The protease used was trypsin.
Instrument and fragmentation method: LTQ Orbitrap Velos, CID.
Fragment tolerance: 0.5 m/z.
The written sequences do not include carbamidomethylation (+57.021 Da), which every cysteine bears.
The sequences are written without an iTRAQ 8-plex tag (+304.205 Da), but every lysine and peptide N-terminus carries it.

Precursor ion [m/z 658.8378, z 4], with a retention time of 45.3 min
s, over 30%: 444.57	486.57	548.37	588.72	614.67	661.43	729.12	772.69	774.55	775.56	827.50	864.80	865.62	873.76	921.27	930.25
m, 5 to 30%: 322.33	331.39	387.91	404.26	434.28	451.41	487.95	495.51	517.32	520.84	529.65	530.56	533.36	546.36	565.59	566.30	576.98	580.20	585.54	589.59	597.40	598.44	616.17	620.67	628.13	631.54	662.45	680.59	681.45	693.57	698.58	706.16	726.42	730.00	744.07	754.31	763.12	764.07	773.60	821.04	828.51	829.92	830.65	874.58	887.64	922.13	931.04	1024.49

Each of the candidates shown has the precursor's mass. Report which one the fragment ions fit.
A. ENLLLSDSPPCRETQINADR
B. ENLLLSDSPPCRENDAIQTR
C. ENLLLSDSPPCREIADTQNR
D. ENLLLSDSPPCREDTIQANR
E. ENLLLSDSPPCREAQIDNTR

Choice B (ENLLLSDSPPCRENDAIQTR). Counting the matched b and y ions gives 15 for A, 17 for B, 14 for C, 15 for D and 14 for E.

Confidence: 99%
Assignments:
404.26  y3
517.32  y4
680.59  y11²⁺
729.12  y12²⁺
486.57  y12³⁺
772.69  y13²⁺
829.92  y14²⁺
873.76  y15²⁺
930.25  y16²⁺
434.28  b1
548.37  b2
661.43  b3
774.55  b4
887.64  b5
662.45  b3 M+1
775.56  b4 M+1